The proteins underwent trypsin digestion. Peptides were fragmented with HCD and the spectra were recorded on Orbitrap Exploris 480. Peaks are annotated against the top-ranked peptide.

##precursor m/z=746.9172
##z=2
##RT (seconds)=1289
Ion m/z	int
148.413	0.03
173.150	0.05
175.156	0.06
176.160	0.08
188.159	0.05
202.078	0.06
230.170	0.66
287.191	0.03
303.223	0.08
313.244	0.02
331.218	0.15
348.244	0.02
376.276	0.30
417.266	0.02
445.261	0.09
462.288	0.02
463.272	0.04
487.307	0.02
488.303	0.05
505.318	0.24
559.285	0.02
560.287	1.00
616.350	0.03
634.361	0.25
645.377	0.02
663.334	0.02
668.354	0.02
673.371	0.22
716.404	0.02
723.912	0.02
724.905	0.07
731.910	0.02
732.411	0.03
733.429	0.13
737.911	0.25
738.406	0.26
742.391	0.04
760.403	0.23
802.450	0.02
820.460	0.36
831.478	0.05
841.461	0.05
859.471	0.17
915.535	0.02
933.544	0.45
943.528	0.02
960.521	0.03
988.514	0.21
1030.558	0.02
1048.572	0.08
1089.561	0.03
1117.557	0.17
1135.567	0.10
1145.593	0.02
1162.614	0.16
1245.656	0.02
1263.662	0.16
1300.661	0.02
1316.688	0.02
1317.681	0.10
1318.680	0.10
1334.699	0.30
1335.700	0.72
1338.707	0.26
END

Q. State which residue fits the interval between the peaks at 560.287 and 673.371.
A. The gap is 113.084, which matches leucine or isoleucine (L/I), residue mass 113.084.

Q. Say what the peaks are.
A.
mz,ion
230.170,whole tag
303.223,a1+
331.218,b1+
376.276,y1+
417.266,a2+
445.261,b2+
487.307,y2-H2O+
505.318,y2+
560.287,b3+
616.350,y3-H2O+
634.361,y3+
645.377,a4+
673.371,b4+
716.404,y4-NH3+
732.411,a5+
733.429,y4+
737.911,precursor-H2O++
738.406,precursor-NH3++
742.391,b5-H2O+
760.403,b5+
802.450,y5-H2O+
820.460,y5+
831.478,a6+
841.461,b6-H2O+
859.471,b6+
915.535,y6-H2O+
933.544,y6+
960.521,a7+
988.514,b7+
1030.558,y7-H2O+
1048.572,y7+
1089.561,a8+
1117.557,b8+
1145.593,y8-NH3+
1162.614,y8+

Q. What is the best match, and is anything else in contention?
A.
#1 (+229.16)-TNDISVEEK(+229.16)	99%

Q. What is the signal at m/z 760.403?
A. For m/z 760.403, the assignment is b5+: the first 5 residues (TNDIS), charge 1+.

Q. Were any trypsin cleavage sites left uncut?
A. No, none.

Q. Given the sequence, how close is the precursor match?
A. Taking 746.9166 as the calculated m/z, the error equals +0.8 ppm.

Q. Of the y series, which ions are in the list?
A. y1, y2, y3, y4, y5, y6, y7 and y8.